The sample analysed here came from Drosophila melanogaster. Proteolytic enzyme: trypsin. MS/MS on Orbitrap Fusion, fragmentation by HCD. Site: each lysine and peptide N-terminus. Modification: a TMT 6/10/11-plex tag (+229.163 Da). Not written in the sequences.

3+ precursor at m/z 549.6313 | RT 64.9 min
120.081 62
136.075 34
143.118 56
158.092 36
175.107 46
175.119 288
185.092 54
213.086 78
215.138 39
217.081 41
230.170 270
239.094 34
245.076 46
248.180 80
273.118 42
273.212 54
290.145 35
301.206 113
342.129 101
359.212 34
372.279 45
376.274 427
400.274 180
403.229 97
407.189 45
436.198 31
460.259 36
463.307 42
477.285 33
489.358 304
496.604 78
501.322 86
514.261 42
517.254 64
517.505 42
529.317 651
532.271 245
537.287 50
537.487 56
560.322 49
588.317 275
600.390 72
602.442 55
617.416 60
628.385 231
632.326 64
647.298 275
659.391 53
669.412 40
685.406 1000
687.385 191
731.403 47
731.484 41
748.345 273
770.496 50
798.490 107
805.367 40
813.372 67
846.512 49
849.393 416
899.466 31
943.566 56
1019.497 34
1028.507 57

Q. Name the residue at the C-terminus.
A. Arginine (R)

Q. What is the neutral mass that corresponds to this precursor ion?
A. Result 1645.872 Da; calc: (m/z − 1.00728) × 3.

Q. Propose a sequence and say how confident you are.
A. AVEVGITTDELDR
Confidence: confident, 99%
Lower-ranked matches: n/a

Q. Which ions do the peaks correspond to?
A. {"y1-NH3": 158.092, "y1": 175.119, "IT internal": 215.138, "TD internal": 217.081, "cleaved tag": 230.170, "DE internal": 245.076, "y2-NH3": 273.118, "a1": 273.212, "y2": 290.145, "b1": 301.206, "a2": 372.279, "b2": 400.274, "y3": 403.229, "a3": 501.322, "y4-H2O": 514.261, "b3": 529.317, "y4": 532.271, "a4": 600.390, "b4": 628.385, "y5": 647.298, "b5": 685.406, "y6": 748.345, "a6": 770.496, "b6": 798.490, "y7": 849.393, "y9": 1019.497}

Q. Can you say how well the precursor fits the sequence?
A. The m/z calculates to 549.6315, so the error is -0.3 ppm.